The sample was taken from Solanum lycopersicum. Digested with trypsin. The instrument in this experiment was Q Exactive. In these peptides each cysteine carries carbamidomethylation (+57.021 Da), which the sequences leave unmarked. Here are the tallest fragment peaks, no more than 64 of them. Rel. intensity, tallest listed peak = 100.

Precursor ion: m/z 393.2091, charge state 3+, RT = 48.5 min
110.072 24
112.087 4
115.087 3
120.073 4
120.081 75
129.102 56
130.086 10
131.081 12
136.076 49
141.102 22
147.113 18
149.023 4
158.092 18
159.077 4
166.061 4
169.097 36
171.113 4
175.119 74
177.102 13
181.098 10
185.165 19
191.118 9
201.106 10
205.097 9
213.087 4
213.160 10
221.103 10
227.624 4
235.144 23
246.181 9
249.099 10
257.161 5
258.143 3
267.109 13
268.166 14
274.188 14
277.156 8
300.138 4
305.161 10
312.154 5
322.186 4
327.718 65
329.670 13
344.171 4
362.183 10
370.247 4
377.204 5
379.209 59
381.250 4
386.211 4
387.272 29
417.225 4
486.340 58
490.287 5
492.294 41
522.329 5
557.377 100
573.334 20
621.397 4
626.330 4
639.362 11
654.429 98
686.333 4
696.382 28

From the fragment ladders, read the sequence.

Since the precursor at m/z 393.2091 has charge 3+, its neutral mass is 1176.605 Da.

The y series goes from the C-terminus, and its starting value is water plus a proton (19.018):
y1 175.119: +156.101 = R
y2 322.186: +147.067 = F
y3 379.209: +57.023 = G
y4 492.294: +113.085 = L/I
y5 639.362: +147.068 = F
y6 696.382: +57.020 = G
MH+ minus the last y ion: 481.23 = an unresolved gap

Combined: {481.23}GFLGFR. These steps give only the mass of each gap. Leu and Ile weigh the same, so both are written L.

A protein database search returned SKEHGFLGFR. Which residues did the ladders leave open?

Gap 481.23 -> SKEH (481.228)
Whole peptide: calculated 1176.604 Da, measured 1176.605.

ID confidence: confident, 99%
Ion assignments: 110.07 H immonium, 112.09 R-NH3 immonium, 120.08 F immonium, 158.09 y1-NH3, 175.12 y1, 305.16 y2-NH3, 322.19 y2, 362.18 y3-NH3, 379.21 y3, 417.23 y7^2, 492.29 y4, 639.36 y5, 686.33 b6, 696.38 y6